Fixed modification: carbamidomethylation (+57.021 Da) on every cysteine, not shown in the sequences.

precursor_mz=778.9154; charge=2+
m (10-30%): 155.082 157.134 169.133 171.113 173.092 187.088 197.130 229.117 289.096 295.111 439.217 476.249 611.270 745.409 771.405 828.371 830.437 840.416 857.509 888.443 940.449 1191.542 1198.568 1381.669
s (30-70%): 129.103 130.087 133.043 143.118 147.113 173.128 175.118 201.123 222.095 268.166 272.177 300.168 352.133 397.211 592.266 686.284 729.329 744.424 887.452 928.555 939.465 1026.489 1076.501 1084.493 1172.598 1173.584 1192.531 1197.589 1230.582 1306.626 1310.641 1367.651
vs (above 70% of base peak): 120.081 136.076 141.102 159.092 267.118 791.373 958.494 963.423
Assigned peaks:
- y1 +R, 175.12
- y7, 830.44
- y8 +G, 887.45
- y9 +A, 958.49
- y11 +DV, 1172.60
- b3-H2O, 268.17
- a2, 157.13
- immonium F, 120.08
- immonium W, 159.09
Matches:
1. ALTVDVAGPAPWGFR: 90%
Elemental formula: C73H109N19O19
Precursor error: +1.0 ppm
Protein: PDZ and LIM domain protein 2 (PDLIM2, Q96JY6)
Organism: Homo sapiens
Precursor neutral mass: 1555.816 Da
Residues whose order the peaks leave open: A1-V4, D5-V6, P9-F14
Likely co-fragmented peptide: LWLDNTENDLNQGDDHGFSPLHWACR (4+), giving y4 592.27, y5 729.33, y7 939.47, y10 1230.58, y11 1367.65

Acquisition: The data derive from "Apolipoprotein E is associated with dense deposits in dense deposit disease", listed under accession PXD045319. Sample source (organism): Homo sapiens. Sample conditions: material: laser-microdissected glomeruli (FFPE kidney biopsy). Digested with trypsin.